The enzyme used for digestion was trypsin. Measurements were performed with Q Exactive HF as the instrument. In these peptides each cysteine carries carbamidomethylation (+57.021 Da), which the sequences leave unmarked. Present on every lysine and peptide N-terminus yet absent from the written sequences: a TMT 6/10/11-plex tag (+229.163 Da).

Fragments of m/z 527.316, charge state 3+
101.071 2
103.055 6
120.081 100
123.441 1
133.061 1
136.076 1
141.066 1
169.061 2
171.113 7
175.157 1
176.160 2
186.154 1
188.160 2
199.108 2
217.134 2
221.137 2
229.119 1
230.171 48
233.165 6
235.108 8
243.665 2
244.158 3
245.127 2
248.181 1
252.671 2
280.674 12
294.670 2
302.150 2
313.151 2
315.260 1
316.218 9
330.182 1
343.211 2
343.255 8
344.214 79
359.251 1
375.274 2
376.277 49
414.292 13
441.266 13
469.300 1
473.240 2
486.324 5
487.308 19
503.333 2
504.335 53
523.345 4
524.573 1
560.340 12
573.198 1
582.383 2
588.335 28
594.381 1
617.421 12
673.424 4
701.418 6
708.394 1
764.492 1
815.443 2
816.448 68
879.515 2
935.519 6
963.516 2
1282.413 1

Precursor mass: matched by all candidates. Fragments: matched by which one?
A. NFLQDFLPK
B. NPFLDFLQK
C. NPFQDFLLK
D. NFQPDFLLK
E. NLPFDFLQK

Answer: B

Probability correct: 99%
Assignments: imm Q at 101.071; imm F at 120.081; int. PF-CO at 217.134; int. LD at 229.119; whole tag at 230.171; y2-NH3(2+) at 244.158; int. PF at 245.127; y2(2+) at 252.671; a1 at 316.218; b1 at 344.214; y1-NH3 at 359.251; y1 at 376.277; b2 at 441.266; int. PFLD at 473.240; y2-H2O at 486.324; y2-NH3 at 487.308; y2 at 504.335; a3 at 560.340; b3 at 588.335; y3 at 617.421; a4 at 673.424; b4 at 701.418; y4 at 764.492; b5 at 816.448; y5 at 879.515; a6 at 935.519; b6 at 963.516